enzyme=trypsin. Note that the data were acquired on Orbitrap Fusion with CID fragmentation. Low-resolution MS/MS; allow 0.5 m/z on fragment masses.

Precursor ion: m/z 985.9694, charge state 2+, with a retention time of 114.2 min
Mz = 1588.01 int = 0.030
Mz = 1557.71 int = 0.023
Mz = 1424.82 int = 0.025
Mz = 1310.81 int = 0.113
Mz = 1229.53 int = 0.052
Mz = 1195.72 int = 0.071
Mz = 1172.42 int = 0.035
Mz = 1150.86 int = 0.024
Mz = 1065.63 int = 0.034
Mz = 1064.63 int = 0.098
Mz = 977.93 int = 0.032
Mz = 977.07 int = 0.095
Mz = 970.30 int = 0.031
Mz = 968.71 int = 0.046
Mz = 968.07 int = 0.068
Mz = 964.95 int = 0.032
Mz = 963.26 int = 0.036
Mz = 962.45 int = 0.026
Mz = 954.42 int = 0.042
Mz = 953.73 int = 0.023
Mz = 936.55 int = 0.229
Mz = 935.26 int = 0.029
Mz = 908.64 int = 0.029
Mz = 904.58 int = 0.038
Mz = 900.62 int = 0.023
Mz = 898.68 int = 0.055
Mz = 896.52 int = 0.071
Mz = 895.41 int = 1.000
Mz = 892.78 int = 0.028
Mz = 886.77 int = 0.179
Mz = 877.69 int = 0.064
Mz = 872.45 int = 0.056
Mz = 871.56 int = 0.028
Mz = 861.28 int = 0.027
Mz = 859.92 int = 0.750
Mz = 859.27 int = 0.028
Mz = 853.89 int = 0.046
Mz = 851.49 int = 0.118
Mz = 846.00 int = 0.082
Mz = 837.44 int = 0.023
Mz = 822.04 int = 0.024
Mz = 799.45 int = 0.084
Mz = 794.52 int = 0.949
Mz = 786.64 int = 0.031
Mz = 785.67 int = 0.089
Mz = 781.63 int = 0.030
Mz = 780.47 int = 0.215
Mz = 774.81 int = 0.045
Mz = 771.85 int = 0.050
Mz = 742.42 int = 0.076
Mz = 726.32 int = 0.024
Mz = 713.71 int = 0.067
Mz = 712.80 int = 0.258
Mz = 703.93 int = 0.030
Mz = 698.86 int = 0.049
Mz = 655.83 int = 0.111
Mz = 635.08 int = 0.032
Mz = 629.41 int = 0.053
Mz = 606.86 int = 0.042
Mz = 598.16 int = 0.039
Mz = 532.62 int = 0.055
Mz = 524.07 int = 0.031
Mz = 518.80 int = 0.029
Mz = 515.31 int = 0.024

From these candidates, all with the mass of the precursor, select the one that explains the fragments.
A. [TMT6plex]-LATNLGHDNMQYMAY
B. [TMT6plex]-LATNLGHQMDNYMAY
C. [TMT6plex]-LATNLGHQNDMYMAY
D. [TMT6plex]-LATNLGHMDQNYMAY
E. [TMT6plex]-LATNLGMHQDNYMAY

B
Ion matches (b and y): 14 for A, 20 for B, 16 for C, 17 for D and 18 for E.

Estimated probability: 99%
Ions assigned:
515.31  b3
629.41  b4
655.83  b10^2
712.80  b11^2
742.42  b5
794.52  b12^2
799.45  b6
859.92  b13^2
895.41  b14^2
936.55  b7
977.07  p-H2O^2
1064.63  b8
1065.63  b8 13C
1172.42  y9
1195.72  b9
1229.53  y10
1310.81  b10
1424.82  b11
1557.71  y13